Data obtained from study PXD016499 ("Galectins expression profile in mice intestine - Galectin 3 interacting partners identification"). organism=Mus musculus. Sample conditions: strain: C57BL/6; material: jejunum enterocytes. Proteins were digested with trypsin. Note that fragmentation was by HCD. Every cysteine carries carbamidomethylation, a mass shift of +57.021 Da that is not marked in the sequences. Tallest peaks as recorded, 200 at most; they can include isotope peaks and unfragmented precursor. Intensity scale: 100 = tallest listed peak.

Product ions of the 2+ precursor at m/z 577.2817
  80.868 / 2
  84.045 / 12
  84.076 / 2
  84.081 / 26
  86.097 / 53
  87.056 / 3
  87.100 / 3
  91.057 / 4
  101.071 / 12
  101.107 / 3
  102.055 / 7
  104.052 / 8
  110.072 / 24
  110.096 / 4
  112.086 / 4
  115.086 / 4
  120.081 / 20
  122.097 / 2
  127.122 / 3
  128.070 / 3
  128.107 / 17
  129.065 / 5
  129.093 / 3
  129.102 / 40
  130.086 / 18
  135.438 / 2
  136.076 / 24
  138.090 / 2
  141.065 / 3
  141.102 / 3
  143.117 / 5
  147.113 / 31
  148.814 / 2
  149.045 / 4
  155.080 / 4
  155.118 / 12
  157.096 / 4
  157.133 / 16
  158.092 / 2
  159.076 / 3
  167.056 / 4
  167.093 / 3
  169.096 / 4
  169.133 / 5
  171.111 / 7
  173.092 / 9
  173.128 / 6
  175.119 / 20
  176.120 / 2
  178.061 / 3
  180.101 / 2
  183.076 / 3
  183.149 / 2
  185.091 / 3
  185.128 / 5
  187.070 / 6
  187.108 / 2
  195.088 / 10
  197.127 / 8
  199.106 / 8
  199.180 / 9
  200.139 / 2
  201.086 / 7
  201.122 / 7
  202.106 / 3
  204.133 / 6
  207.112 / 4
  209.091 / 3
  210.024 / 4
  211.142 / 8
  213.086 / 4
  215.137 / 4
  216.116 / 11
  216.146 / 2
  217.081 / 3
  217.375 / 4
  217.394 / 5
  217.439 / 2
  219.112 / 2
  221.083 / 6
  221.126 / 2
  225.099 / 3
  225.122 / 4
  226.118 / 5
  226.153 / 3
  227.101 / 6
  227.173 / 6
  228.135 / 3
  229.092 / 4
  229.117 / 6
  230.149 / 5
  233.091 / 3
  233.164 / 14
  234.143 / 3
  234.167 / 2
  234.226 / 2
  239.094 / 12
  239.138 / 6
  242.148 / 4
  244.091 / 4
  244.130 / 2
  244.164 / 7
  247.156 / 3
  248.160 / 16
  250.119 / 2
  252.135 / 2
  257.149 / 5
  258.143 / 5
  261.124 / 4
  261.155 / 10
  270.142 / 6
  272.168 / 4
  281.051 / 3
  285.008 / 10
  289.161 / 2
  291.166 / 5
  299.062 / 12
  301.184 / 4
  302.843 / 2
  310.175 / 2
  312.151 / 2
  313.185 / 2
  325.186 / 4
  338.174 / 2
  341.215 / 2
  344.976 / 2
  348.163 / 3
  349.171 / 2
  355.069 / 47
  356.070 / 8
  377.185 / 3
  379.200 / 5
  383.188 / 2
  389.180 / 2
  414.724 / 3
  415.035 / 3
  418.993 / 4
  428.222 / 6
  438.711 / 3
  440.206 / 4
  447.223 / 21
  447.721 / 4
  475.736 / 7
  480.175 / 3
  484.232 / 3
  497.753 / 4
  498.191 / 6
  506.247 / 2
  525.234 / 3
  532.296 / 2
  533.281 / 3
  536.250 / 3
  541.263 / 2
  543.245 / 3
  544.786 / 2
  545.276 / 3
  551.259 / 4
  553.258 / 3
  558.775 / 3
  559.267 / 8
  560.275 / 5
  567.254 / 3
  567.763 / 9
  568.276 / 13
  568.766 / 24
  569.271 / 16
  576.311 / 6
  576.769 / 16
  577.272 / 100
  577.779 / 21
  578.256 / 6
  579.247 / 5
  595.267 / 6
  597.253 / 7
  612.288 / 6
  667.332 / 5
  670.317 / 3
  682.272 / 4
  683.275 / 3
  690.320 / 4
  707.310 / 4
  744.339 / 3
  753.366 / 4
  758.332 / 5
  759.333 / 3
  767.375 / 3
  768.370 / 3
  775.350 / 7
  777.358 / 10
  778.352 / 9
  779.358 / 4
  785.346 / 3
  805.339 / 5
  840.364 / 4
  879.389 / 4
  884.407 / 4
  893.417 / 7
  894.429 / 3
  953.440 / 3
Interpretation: [Delta:H(2)C(2)]-KDVDGAYMTK (25%)
Observed mass: 1152.549 Da
Assignments: 147.113: y1, 248.160: y2, 379.200: y3, 670.317: y6, 785.346: y7, 884.407: y8, 155.118: b1, 270.142: b2, 484.232: b4, 541.263: b5, 612.288: b6, 775.350: b7, 129.102: y1-H2O, 130.086: y1-NH3, 230.149: y2-H2O, 525.234: y4-NH3, 252.135: b2-H2O, 595.267: b6-NH3, 758.332: b7-NH3, 127.122: a1, 242.148: a2, 341.215: a3, 568.276: precursor-H2O^2, 568.766: precursor-NH3^2, 244.091: internal-DGA, 84.081: Imm-K-NH3, 101.107: Imm-K, 104.052: Imm-M, 136.076: Imm-Y, 569.271: precursor-NH3^2 13C, 759.333: b7-NH3 13C